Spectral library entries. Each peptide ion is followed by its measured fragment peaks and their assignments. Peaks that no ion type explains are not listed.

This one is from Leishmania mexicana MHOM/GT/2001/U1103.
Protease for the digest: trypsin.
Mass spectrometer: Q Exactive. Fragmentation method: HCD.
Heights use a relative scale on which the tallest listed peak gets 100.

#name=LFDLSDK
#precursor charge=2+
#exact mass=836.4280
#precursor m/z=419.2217
peak|m/z|rel. int.|label
1|201.123|56|internal LS
2|203.067|4|internal SD
3|229.118|24|internal DL
4|233.165|65|a2
5|235.107|12|internal FD-CO
6|244.129|9|y2-H2O
7|245.110|5|y2-NH3
8|261.159|7|b2
9|262.139|62|y2
10|263.103|27|internal FD
11|298.139|10|internal DLS-H2O
12|316.150|10|internal DLS
13|331.161|12|y3-H2O
14|349.172|100|y3
15|376.187|11|b3
16|431.177|4|internal DLSD
17|444.246|9|y4-H2O
18|462.256|54|y4
19|559.274|5|y5-H2O
20|560.255|6|y5-NH3
21|577.283|65|y5
22|706.337|6|y6-H2O
23|724.350|47|y6
ID confidence: very high